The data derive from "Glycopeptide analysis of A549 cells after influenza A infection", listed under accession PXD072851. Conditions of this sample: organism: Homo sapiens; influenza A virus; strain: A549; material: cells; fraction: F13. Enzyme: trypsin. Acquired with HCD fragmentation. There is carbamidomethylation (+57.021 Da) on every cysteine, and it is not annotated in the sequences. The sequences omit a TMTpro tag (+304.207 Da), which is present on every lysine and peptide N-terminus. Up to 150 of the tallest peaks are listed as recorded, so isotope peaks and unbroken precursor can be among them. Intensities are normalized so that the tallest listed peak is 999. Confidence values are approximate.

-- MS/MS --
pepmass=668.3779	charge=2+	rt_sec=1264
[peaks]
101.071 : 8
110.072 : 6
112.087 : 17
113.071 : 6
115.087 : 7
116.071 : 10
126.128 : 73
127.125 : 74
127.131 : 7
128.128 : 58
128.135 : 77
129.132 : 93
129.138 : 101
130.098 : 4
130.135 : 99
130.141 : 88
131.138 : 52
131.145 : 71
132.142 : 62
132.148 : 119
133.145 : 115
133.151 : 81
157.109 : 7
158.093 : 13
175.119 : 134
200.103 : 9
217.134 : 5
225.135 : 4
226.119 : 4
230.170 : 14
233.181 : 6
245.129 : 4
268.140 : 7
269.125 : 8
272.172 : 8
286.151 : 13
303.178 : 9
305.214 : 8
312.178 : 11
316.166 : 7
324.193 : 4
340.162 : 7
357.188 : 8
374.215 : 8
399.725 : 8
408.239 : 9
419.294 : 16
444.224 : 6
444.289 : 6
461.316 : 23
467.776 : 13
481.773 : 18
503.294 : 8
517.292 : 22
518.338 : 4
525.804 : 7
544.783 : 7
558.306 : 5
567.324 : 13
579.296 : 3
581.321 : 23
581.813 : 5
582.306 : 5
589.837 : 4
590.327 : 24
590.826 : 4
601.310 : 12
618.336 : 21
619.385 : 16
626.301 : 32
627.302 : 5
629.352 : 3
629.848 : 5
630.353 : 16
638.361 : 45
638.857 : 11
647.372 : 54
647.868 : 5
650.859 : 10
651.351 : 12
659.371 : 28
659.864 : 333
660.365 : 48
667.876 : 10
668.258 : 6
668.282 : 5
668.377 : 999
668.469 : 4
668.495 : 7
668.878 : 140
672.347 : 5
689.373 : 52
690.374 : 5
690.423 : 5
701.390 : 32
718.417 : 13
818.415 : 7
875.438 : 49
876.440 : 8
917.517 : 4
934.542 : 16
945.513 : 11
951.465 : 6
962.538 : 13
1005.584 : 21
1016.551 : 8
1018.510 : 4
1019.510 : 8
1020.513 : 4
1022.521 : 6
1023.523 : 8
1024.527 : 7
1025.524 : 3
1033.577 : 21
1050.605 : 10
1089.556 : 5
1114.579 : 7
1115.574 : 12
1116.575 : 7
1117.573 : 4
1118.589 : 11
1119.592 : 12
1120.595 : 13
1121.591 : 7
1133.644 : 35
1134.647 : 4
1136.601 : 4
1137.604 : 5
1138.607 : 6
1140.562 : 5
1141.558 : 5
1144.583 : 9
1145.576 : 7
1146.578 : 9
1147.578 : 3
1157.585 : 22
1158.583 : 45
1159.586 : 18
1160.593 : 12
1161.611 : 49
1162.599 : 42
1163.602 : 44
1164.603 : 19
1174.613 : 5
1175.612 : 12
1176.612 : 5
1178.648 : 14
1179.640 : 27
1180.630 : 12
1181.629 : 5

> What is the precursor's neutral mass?
1334.741 Da, which is the difference m/z − 1.00728 multiplied by 2.

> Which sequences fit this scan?
RGEAPFAQR
Confidence: firm

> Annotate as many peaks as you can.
[(175.119, "y1 +R"), (303.178, "y2 +Q"), (374.215, "y3 +A"), (618.336, "y5 +PF"), (689.373, "y6 +A"), (818.415, "y7 +E"), (875.438, "y8 +G"), (461.316, "b1 +R"), (518.338, "b2 +G"), (718.417, "b4 +EA"), (408.239, "b5^2+ +P"), (962.538, "b6 +F"), (481.773, "b6^2+"), (1033.577, "b7 +A"), (517.292, "b7^2+"), (581.321, "b8^2+ +Q"), (157.109, "y1-H2O"), (158.093, "y1-NH3"), (286.151, "y2-NH3"), (357.188, "y3-NH3"), (601.310, "y5-NH3"), (672.347, "y6-NH3"), (630.353, "b3-NH3"), (701.390, "b4-NH3"), (399.725, "b5-NH3^2+"), (945.513, "b6-NH3"), (1016.551, "b7-NH3"), (619.385, "a3"), (690.423, "a4"), (934.542, "a6"), (1005.584, "a7"), (659.371, "precursor-H2O^2+"), (659.864, "precursor-NH3^2+"), (668.377, "precursor^2+"), (200.103, "internal AQ"), (217.134, "internal PF-CO"), (245.129, "internal PF"), (316.166, "internal APF"), (444.224, "internal PFAQ"), (101.071, "immonium Q"), (112.087, "immonium R-NH3"), (305.214, "tag ion"), (126.128, "reporter ion"), (127.125, "reporter ion"), (127.131, "reporter ion"), (128.128, "reporter ion"), (128.135, "reporter ion"), (129.132, "reporter ion"), (129.138, "reporter ion"), (130.135, "reporter ion"), (130.141, "reporter ion"), (131.138, "reporter ion"), (131.145, "reporter ion"), (132.142, "reporter ion"), (132.148, "reporter ion"), (133.145, "reporter ion"), (133.151, "reporter ion"), (660.365, "precursor-NH3^2+ 13C"), (668.878, "precursor^2+ 13C"), (690.374, "y6 13C"), (876.440, "y8 13C")]

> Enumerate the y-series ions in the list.
y1, y2, y3, y5, y6, y7 and y8.